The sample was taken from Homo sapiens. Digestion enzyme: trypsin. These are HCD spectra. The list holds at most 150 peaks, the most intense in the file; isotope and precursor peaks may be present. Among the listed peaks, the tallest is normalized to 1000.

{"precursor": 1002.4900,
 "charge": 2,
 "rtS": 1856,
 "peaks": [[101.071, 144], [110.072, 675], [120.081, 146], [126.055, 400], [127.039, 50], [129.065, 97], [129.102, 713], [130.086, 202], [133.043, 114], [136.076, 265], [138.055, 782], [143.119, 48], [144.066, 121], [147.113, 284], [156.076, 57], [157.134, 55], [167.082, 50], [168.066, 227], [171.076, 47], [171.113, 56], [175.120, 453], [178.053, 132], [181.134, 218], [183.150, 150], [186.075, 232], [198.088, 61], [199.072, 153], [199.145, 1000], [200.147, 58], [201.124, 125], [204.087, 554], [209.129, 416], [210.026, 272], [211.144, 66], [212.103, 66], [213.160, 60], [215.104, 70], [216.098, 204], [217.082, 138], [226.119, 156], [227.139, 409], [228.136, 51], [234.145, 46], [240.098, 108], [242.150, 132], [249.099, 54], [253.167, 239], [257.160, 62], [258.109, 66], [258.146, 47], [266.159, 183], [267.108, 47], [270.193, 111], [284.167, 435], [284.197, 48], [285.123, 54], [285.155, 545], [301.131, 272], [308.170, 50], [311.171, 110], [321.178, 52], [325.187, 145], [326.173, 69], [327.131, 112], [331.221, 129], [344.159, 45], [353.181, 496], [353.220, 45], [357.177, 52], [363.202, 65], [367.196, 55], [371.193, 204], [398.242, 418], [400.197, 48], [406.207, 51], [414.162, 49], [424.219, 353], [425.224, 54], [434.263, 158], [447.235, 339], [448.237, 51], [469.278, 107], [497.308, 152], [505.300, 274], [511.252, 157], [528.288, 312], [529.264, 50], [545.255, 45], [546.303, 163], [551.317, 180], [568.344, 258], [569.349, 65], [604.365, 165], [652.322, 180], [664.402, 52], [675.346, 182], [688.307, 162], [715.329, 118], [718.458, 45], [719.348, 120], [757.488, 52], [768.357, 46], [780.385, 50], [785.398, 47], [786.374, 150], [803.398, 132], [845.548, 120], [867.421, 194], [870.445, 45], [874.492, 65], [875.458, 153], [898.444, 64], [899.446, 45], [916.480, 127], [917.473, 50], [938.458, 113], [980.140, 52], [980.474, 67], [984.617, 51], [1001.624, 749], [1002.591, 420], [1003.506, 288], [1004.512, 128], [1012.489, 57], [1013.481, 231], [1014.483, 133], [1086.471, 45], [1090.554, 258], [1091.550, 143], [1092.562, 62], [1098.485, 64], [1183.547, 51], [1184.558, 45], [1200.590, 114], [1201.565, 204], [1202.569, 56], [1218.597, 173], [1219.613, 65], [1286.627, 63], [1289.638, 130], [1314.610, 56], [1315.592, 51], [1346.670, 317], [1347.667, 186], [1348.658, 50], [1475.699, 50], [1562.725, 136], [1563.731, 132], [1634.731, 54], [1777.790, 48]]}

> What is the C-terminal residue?
Lysine (K)

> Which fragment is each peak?
101.071 is imm. Q; 110.072 is imm. H; 129.102 is y1-18; 130.086 is y1-17; 136.076 is imm. Y; 147.113 is y1; 198.088 is int GSA-18; 199.145 is a2; 200.147 is a2 isotope; 209.129 is b2-18; 216.098 is int GSA; 227.139 is b2; 240.098 is int EGA-18; 258.109 is int EGA; 258.146 is int IGS; 266.159 is y2-18; 284.167 is y2; 344.159 is int GAQS; 353.181 is b4-18; 357.177 is int QEV; 371.193 is b4; 400.197 is int VYH; 424.219 is b5-18; 425.224 is b5-18 isotope; 447.235 is y3; 448.237 is y3 isotope; 511.252 is b6-18; 529.264 is b6; 546.303 is y4; 675.346 is y5; 715.329 is b8; 768.357 is b9-18; 785.398 is y6-18; 786.374 is b9; 803.398 is y6; 916.480 is y7; 1090.554 is y9; 1091.550 is y9 isotope; 1092.562 is y9 2nd isotope; 1183.547 is b13-18; 1184.558 is b13-18 isotope; 1200.590 is y10-18; 1201.565 is b13; 1202.569 is b13 isotope; 1218.597 is y10; 1289.638 is y11; 1346.670 is y12; 1347.667 is y12 isotope; 1475.699 is y13; 1562.725 is y14; 1563.731 is y14 isotope

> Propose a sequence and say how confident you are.
  [Acetyl]-AIGSASEGAQSSLQEVYHK, very strong, 99%

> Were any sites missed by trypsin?
No missed sites.

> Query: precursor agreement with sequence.
Theory gives m/z 1002.4871; the error is then +2.9 ppm.